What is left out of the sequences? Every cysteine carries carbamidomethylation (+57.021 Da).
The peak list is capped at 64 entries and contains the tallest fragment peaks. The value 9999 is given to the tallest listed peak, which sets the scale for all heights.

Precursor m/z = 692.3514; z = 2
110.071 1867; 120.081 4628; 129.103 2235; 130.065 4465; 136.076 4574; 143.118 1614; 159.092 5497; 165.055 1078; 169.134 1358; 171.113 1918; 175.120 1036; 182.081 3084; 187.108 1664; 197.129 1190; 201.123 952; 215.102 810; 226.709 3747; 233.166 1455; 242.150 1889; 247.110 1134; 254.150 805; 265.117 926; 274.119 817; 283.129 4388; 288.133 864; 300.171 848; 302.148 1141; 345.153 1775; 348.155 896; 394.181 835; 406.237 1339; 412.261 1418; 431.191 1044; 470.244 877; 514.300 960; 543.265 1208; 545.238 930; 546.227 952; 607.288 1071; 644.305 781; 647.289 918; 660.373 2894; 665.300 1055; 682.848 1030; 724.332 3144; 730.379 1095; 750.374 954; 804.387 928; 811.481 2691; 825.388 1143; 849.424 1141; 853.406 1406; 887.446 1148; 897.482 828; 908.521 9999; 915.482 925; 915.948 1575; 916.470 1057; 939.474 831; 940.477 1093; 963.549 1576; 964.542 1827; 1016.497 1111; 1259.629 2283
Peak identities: 120.081 (imm F) | 136.076 (imm Y) | 143.118 (a2) | 159.092 (imm W) | 171.113 (b2) | 182.081 (y1) | 265.117 (y2-H2O) | 283.129 (y2) | 412.261 (b4) | 660.373 (b6) | 724.332 (y6) | 825.388 (y7) | 897.482 (b9-H2O) | 915.482 (b9)
Sequences that fit:
#1 AVLQFTPASWTY (prob. 99%)
Molecular formula: C67H94N14O18
Theoretical neutral mass: 1382.6871 Da
Precursor error: +0.9 ppm
Bond coverage: 7 of 11
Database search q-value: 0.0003
Source protein: Phosphatidylserine synthase 1 (PTDSS1, P48651)
Species: Homo sapiens
Precursor neutral mass: 1382.688 Da
Residues the ladder does not order: A1-V2, L3-Q4, P7-S9

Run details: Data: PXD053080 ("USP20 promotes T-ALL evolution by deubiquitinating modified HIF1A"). The origin of the sample is Homo sapiens. Peptides were produced with trypsin as the protease. What were the spectra measured on? Orbitrap Exploris 480. The peak lists were processed by MaxQuant, which moves fragments of known charge to their 1+ m/z.